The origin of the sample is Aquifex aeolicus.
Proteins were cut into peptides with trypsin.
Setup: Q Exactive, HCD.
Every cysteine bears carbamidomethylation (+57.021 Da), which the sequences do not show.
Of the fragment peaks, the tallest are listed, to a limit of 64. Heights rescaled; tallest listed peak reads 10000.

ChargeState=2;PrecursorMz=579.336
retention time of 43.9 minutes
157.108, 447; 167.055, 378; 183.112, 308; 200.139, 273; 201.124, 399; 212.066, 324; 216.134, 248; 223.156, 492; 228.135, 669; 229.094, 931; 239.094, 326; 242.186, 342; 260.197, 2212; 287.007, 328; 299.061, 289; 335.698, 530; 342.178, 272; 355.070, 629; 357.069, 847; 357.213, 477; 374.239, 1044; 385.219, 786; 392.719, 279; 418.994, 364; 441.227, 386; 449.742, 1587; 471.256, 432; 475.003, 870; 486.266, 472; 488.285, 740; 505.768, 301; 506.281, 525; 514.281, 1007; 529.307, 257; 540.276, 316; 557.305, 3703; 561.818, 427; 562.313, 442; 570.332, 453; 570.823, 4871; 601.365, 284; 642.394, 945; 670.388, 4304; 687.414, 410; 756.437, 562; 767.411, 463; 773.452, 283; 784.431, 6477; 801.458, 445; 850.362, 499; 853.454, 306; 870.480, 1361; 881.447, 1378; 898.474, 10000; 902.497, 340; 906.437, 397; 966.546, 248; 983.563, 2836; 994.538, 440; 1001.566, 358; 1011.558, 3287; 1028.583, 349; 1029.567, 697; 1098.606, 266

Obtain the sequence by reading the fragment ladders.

The precursor sits at m/z 579.336 with charge 2+, so the neutral mass is 1156.657 Da.

y series, read from the C-terminus, starting from water plus a proton (19.018):
y2 260.197: +241.179 = a gap that could be K + L/I
y3 374.239: +114.042 = N
y4 488.285: +114.046 = N
y5 601.365: +113.080 = L/I
y7 773.452: +172.087 = a gap that could be A + T
y8 902.497: +129.045 = E
y9 1001.566: +99.069 = V
Last y ion to whole peptide (MH+): 156.10 = R

b ions read from the N-terminal end; the starting point is a proton (1.007):
b 385.219: +384.212 = an open gap
b 486.266: +101.047 = T
b 557.305: +71.039 = A
b 670.388: +113.083 = L/I
b 784.431: +114.043 = N
b 898.474: +114.043 = N
b 1011.558: +113.084 = L/I
Remaining mass between the last b ion and MH+ - H2O: 128.10 = K

Record: peptide RVETALNNLK, matched; mass 1156.656 Da, calculated. Telling L from I takes more than these masses.

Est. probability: 0.99
Peaks accounted for: 260.197 y2; 374.239 y3; 488.285 y4; 601.365 y5; 773.452 y7; 902.497 y8; 1001.566 y9; 385.219 b3; 486.266 b4; 557.305 b5; 670.388 b6; 335.698 b6(2+); 784.431 b7; 392.719 b7(2+); 898.474 b8; 449.742 b8(2+); 1011.558 b9; 506.281 b9(2+); 242.186 y2-H2O; 357.213 y3-NH3; 471.256 y4-NH3; 983.563 y9-H2O; 540.276 b5-NH3; 767.411 b7-NH3; 881.447 b8-NH3; 441.227 b8-NH3(2+); 994.538 b9-NH3; 529.307 a5; 642.394 a6; 756.437 a7; 870.480 a8; 570.332 precursor-H2O(2+); 570.823 precursor-NH3(2+); 200.139 internal LN-CO; 228.135 internal LN; 229.094 internal NN; 342.178 internal LNN